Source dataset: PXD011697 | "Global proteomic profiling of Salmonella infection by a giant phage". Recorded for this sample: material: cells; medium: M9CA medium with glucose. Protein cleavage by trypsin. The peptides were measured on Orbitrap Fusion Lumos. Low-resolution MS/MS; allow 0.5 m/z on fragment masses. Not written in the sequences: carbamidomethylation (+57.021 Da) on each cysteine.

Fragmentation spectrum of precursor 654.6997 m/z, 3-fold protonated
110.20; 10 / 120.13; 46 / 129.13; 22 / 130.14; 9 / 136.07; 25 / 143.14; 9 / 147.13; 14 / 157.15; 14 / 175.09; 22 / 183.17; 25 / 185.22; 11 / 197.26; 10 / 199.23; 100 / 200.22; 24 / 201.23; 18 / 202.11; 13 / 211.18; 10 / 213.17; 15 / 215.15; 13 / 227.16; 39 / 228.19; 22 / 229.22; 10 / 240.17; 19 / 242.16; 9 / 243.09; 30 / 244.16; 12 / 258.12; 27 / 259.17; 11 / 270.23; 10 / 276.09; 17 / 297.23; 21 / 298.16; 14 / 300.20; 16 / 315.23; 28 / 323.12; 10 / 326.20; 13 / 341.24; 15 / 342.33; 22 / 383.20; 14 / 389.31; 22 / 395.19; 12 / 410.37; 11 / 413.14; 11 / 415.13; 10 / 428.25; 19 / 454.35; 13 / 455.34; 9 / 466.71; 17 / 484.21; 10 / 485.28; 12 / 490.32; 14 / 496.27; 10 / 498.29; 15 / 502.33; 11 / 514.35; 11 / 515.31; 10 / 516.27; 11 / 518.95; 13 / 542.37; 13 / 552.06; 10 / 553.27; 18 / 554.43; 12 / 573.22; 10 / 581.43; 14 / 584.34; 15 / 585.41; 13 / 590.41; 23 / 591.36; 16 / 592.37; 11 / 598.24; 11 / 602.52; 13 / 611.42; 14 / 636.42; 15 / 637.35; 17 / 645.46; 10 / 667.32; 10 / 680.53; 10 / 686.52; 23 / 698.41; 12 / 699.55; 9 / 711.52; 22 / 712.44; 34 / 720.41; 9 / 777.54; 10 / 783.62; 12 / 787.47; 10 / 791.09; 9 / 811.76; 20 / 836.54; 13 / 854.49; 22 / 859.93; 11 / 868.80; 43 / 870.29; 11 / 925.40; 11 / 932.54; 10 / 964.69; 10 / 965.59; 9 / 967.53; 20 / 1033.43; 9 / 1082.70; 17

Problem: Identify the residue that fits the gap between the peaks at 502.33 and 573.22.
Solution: Observed difference: 70.89. Matching residue: alanine (A). Residue mass: 71.04.

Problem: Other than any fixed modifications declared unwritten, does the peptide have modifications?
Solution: No reportable modification.

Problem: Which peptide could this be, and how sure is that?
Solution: LLNSILSEKEDFALIEK
P(correct): 0.99

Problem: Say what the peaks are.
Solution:
m/z 120.13: immonium F
m/z 147.13: y1
m/z 199.23: a2
m/z 227.16: b2
m/z 276.09: y2
m/z 341.24: b3
m/z 389.31: y3
m/z 428.25: b4
m/z 502.33: y4
m/z 573.22: y5
m/z 611.42: y10 2+
m/z 636.42: b6-H2O
m/z 711.52: y12 2+
m/z 720.41: y6
m/z 787.47: b14 2+
m/z 811.76: y14 2+
m/z 868.80: y15 2+